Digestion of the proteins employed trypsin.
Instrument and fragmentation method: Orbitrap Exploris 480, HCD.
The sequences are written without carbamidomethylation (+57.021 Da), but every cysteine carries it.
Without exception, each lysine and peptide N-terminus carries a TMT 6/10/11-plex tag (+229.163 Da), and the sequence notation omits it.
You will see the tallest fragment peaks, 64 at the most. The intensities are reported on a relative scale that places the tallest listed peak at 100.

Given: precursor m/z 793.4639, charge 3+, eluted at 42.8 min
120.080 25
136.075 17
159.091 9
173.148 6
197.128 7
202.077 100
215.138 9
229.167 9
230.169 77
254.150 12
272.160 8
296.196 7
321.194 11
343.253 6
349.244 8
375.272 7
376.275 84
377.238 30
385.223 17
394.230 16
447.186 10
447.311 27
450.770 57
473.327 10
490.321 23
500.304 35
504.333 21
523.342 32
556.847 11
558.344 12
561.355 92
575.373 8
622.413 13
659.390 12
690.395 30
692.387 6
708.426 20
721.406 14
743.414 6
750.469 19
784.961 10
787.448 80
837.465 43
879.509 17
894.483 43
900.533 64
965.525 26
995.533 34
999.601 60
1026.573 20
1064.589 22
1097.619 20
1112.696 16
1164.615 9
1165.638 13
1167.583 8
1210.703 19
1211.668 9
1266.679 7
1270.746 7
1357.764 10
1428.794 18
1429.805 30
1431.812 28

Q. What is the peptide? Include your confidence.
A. QSLTQIVITGITGFEGGAK
Confidence in the match: confident, 99%

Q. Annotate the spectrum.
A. 120.080 (imm F), 197.128 (internal-LT-H2O), 215.138 (internal-LT), 230.169 (intact tag), 254.150 (internal-ITG-H2O), 272.160 (internal-ITG), 376.275 (y1), 447.311 (y2), 504.333 (y3), 558.344 (b3), 561.355 (y4), 659.390 (b4), 690.395 (y5), 787.448 (b5), 837.465 (y6), 894.483 (y7), 900.533 (b6), 995.533 (y8), 999.601 (b7), 1165.638 (y10), 1266.679 (y11), 1270.746 (b10)

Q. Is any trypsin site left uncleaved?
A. It has none.

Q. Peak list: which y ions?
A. y1, y2, y3, y4, y5, y6, y7, y8, y10 and y11.

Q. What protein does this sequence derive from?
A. Large ribosomal subunit protein bL21 (rplU, A0A411DPG2, Chryseobacterium indologenes), residues 90 to 108.